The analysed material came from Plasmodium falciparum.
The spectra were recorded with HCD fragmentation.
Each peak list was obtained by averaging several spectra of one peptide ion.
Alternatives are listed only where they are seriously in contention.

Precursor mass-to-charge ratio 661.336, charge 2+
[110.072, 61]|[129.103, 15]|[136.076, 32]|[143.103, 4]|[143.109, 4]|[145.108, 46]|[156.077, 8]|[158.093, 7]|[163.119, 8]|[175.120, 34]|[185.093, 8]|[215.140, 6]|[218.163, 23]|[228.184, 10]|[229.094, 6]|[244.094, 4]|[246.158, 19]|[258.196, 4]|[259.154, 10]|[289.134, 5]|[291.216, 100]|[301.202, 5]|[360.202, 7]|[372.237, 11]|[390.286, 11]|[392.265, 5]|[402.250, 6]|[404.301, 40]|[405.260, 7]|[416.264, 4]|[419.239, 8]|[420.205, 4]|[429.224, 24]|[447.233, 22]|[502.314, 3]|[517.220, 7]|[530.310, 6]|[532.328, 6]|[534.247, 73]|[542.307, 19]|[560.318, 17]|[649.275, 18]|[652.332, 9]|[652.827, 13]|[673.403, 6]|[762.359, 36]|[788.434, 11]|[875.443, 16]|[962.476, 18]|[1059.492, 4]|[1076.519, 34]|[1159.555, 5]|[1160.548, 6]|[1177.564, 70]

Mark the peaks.
y1 175.12 | y3 420.21 | y4 534.25 | y5 649.28 | y6 762.36 | y7 875.44 | y8 962.48 | y9 1076.52 | b1 246.16 | b2 360.20 | b3 447.23 | b4 560.32 | b5 673.40 | b6 788.43 | y1-17 158.09 | y2-17 289.13 | y4-17 517.22 | y9-17 1059.49 | b3-18 429.22 | b4-18 542.31 | a1 218.16 | a3 419.24 | a4 532.33 | precursor-18^2+ 652.33 | precursor-17^2+ 652.83 | int. NN 229.09 | tag ion 145.11

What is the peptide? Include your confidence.
[+144.1021]-TNSIIDNNMR [very strong]

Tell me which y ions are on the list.
y1, y3, y4, y5, y6, y7, y8 and y9.